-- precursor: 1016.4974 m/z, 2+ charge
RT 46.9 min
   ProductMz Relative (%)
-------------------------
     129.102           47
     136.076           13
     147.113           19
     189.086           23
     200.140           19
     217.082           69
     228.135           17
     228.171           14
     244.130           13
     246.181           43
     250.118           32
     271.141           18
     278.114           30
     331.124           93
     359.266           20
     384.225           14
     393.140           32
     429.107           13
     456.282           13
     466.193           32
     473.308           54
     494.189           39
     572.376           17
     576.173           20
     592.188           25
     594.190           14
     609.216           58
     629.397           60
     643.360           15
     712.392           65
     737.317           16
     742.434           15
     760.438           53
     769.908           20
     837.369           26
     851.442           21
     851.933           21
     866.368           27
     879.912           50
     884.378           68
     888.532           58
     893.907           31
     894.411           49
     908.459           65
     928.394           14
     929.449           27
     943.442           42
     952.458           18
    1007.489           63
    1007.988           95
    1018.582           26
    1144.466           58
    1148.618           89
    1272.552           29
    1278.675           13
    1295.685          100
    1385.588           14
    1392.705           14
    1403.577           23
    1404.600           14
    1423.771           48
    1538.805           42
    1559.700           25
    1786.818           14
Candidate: SENYDKFMEKMGVNIVK [99%]
Calculated monoisotopic mass: 2030.9805 Da
Precursor error: -0.1 ppm
Peak annotations:
129.102  y1-H2O
136.076  Imm-Y
147.113  y1
189.086  a2
200.140  int NI-CO
217.082  b2
228.135  int NI
228.171  y2-H2O
244.130  int DK
246.181  y2
250.118  int NY-CO
271.141  int GVN
278.114  int NY
331.124  b3
359.266  y3
384.225  int GVNI
393.140  int NYD
456.282  y4-NH3
466.193  a4
473.308  y4
494.189  b4
572.376  y5
592.188  b5-NH3
609.216  b5
629.397  y6
712.392  y12++
737.317  b6
760.438  y7
769.908  y13++
837.369  b14++
851.442  y14++
866.368  b7-H2O
884.378  b7
888.532  y8
893.907  b15++
894.411  b15++ isotope
908.459  y15++
943.442  b16++
1007.489  p-H2O++
1007.988  p-NH3++
1144.466  b9
1148.618  y10
1272.552  b10
1295.685  y11
1385.588  b11-H2O
1423.771  y12
1538.805  y13
1559.700  b13
1786.818  b15

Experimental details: The sample comes from Homo sapiens. Enzymatic digestion was performed using trypsin. Frag. method: HCD.